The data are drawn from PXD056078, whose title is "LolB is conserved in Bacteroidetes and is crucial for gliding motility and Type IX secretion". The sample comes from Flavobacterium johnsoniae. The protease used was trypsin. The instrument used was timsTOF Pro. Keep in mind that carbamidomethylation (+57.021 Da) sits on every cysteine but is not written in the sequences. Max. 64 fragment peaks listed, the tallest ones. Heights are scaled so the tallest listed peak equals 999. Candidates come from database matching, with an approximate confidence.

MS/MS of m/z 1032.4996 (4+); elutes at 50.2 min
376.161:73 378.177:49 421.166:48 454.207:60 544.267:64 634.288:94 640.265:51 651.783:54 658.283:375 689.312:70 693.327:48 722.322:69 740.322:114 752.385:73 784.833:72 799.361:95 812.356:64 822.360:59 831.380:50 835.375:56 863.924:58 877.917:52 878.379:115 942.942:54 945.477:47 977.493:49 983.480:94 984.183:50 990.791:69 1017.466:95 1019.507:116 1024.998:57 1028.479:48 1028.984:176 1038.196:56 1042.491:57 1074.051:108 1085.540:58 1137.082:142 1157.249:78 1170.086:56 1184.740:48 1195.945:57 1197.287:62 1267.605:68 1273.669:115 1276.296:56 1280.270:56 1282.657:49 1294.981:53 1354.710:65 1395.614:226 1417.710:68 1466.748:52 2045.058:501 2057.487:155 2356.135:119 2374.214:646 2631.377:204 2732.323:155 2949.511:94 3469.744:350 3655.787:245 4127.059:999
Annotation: 1137.082 y20++, 2374.214 y21, 2631.377 y24, 3469.744 y31, 1157.249 y31+++, 3655.787 y33, 658.283 b8, 1017.466 b11, 1395.614 b14, 454.207 b6-H2O, 640.265 b8-H2O
Best match: TGAGNAADPYVYNTTSGITQTSSINSHDWFGALINLNKK [tentative, 60%]
Observed mass: 4125.969 Da